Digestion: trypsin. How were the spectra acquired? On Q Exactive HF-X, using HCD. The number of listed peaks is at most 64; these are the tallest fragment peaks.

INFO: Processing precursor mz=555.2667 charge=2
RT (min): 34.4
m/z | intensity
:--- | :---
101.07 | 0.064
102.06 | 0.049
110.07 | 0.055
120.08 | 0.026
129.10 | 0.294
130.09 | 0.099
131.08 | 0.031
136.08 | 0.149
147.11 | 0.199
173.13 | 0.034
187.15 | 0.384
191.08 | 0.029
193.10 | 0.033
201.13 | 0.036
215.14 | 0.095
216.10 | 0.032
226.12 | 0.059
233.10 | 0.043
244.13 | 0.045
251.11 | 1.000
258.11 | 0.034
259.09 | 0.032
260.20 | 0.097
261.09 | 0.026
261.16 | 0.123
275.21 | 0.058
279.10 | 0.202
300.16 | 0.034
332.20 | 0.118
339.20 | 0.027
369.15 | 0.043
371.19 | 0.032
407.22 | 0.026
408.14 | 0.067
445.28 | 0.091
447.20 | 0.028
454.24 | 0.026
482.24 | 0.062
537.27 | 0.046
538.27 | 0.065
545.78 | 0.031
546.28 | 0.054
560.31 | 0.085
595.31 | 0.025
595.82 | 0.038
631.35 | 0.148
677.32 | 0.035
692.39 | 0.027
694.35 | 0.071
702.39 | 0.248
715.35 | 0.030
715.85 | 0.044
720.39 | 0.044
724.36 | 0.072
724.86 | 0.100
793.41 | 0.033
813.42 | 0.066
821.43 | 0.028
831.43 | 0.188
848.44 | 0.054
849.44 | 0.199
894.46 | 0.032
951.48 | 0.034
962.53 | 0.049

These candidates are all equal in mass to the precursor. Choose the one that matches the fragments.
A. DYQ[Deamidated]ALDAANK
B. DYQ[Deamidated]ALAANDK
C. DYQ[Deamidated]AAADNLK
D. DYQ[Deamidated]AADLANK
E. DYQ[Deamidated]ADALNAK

Choice D (DYQ[Deamidated]AADLANK).

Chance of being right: 0.99
Peak annotations:
147.11  y1
261.16  y2
332.20  y3
445.28  y4
560.31  y5
631.35  y6
702.39  y7
831.43  y8
279.10  b2
408.14  b3
129.10  y1-H2O
130.09  y1-NH3
244.13  y2-NH3
813.42  y8-H2O
407.22  y8-H2O++
261.09  b2-H2O
251.11  a2
258.11  internal AAD
371.19  internal AADL
136.08  Y immonium